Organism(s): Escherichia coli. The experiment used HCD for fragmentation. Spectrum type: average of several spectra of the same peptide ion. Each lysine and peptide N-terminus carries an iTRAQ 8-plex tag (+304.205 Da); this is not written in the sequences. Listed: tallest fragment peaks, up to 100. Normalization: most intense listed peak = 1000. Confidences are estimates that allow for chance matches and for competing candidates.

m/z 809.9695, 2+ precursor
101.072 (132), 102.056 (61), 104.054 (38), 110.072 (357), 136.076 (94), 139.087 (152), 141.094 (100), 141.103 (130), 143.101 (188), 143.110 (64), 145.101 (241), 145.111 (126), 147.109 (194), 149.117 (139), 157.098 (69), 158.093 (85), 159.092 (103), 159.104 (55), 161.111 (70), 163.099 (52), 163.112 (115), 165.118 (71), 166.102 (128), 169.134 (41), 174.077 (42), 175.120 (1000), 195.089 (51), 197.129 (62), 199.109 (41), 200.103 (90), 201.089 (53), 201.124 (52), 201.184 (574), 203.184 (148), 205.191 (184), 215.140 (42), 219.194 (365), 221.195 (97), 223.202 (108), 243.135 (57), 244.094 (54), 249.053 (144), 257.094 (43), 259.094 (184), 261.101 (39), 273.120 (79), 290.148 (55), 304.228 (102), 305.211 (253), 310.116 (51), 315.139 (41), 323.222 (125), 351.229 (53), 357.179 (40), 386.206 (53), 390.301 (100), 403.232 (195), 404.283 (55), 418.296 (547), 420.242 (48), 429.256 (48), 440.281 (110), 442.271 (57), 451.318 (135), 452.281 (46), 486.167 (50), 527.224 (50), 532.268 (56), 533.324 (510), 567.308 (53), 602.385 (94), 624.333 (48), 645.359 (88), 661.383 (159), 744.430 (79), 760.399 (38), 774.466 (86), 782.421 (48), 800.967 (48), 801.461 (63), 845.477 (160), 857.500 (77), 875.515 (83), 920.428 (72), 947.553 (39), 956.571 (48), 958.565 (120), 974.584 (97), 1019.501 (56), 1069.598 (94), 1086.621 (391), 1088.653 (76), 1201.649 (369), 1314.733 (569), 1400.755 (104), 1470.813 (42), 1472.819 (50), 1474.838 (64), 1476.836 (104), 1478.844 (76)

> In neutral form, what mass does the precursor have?
1617.924 Da [(m/z − 1.00728) × 2].

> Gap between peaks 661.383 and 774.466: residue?
The two peaks differ by 113.083; this matches leucine or isoleucine (L/I), residue mass 113.084.

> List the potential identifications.
  LDQLTVIELDR [99%]

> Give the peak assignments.
y1 at 175.120; b1 at 418.296; b2 at 533.324; y9 at 1086.621; y10 at 1201.649; whole tag at 305.211; y3 at 403.232; y7 at 845.477; b3 at 661.383; immonium Q at 101.072; y8 at 958.565; a1 at 390.301; b6 at 974.584; y9-NH3 at 1069.598; y5 at 645.359; b4 at 774.466; y1-NH3 at 158.093; b5 at 875.515; y2-NH3 at 273.120; y6 at 744.430; b5-H2O at 857.500; precursor-NH3++ at 801.461; immonium E at 102.056; internal QLTV at 442.271; y4 at 532.268; y2 at 290.148; y3-NH3 at 386.206; b6-H2O at 956.571; precursor-H2O++ at 800.967; internal DQL at 357.179

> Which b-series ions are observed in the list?
b1, b2, b3, b4, b5 and b6.

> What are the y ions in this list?
y1, y2, y3, y4, y5, y6, y7, y8, y9 and y10.